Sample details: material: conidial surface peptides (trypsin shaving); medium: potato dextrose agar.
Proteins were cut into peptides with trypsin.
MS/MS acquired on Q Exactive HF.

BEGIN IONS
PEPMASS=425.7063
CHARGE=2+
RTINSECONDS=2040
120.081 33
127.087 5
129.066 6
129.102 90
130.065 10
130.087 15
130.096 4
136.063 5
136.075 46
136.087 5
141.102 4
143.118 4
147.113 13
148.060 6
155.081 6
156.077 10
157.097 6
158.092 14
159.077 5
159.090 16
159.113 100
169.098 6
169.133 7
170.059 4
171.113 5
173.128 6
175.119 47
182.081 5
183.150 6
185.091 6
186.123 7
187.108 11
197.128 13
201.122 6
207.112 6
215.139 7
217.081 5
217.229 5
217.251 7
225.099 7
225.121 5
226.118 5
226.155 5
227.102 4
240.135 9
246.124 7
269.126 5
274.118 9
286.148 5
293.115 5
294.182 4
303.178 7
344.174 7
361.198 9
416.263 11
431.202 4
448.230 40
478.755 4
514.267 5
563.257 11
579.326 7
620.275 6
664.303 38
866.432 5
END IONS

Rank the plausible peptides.
SVTDSWR
ID confidence: 98%
Competing matches: none found

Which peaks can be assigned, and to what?
a2 = 159.113 | y1 = 175.119 | y3 = 448.230 | y5 = 664.303 | Imm-W = 159.090 | y1-NH3 = 158.092 | b2 = 187.108 | y4 = 563.257 | y2 = 361.198 | y2-NH3 = 344.174 | b2-H2O = 169.098 | y3-NH3 = 431.202

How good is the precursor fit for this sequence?
The mass error is 0.0 ppm, as the calculated m/z is 425.7063.